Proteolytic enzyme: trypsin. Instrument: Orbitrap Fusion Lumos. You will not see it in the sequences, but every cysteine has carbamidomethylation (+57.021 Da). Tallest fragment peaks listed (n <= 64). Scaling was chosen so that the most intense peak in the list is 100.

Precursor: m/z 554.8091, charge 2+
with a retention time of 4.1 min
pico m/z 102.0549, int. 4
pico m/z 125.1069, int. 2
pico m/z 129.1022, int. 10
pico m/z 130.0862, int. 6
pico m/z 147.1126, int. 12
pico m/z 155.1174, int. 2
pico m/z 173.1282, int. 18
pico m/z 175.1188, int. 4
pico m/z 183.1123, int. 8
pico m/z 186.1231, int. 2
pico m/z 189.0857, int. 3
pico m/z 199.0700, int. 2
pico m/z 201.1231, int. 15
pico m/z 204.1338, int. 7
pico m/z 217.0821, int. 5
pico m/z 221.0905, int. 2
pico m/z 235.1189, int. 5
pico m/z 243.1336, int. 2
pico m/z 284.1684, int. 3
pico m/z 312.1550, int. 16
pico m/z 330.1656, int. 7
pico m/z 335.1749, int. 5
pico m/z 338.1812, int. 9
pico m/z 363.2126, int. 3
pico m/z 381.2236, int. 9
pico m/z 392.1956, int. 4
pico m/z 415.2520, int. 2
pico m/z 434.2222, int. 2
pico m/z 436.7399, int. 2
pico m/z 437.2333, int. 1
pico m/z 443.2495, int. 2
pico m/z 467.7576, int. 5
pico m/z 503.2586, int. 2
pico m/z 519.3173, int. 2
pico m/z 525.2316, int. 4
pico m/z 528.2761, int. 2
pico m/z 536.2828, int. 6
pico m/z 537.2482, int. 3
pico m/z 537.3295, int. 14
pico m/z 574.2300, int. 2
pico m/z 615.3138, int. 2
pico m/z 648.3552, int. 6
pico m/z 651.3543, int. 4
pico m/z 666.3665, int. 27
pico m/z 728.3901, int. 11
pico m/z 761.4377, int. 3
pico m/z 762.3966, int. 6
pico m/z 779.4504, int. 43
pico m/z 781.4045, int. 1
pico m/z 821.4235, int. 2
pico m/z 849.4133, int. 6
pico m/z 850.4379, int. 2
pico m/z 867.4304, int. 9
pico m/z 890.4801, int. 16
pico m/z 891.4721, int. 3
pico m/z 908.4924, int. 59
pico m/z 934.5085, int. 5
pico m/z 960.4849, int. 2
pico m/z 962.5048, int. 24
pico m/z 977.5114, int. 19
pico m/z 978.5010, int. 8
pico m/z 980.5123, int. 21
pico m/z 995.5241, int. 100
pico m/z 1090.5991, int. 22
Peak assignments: 102.0549 = imm E, 129.1022 = y1-H2O, 130.0862 = y1-NH3, 147.1126 = y1, 173.1282 = a2, 183.1123 = b2-H2O, 189.0857 = internal-SE-CO, 199.0700 = internal-SE-H2O, 201.1231 = b2, 217.0821 = internal-SE, 235.1189 = internal-PH, 243.1336 = internal-EL, 284.1684 = y2, 312.1550 = b3-H2O, 330.1656 = b3, 363.2126 = y3-H2O, 381.2236 = y3, 415.2520 = a4, 443.2495 = b4, 519.3173 = y4-H2O, 528.2761 = internal-ELER, 537.3295 = y4, 648.3552 = y5-H2O, 666.3665 = y5, 728.3901 = b6, 761.4377 = y6-H2O, 779.4504 = y6, 890.4801 = y7-H2O, 891.4721 = y7-NH3, 908.4924 = y7, 934.5085 = a8, 962.5048 = b8, 977.5114 = y8-H2O, 978.5010 = y8-NH3, 995.5241 = y8
Proposed sequence: LSELERPHK (0.99)
Modified residues: none
Chemical formula: C48H81N15O15
Bond coverage: 8 of 8
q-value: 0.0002
Precursor neutral mass: 1107.604 Da
Order taken from the database: none